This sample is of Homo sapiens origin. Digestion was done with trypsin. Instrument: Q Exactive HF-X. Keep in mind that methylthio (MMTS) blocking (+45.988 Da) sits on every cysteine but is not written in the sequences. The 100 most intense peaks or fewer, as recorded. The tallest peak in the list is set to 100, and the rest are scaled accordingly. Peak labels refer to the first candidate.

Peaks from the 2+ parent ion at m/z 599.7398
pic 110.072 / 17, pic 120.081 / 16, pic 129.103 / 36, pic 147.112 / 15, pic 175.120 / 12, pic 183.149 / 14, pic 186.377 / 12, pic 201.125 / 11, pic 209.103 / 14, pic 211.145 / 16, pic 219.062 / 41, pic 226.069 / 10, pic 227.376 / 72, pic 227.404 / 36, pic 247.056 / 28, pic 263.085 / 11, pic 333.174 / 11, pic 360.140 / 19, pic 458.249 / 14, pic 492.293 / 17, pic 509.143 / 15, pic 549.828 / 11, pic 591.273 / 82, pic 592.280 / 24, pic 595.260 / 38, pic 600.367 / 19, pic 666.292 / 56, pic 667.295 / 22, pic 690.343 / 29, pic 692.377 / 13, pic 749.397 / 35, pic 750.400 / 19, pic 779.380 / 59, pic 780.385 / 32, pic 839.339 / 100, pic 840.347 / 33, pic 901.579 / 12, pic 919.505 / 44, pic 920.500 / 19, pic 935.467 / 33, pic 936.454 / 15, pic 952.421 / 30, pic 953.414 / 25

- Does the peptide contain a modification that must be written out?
  No modification to report.

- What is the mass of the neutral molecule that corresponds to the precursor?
  The neutral mass is 1197.465 Da, from (m/z − 1.00728) × 2.

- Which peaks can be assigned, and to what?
  175.120 y1 +R, 591.273 y5, 690.343 y6 +V, 839.339 y7 +C, 952.421 y8 +I, 247.056 b2 +CP, 360.140 b3 +I, 509.143 b4 +C, 219.062 a2, 592.280 y5 isotope, 840.347 y7 isotope

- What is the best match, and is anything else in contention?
  #1 CPICVPCGLR, 99%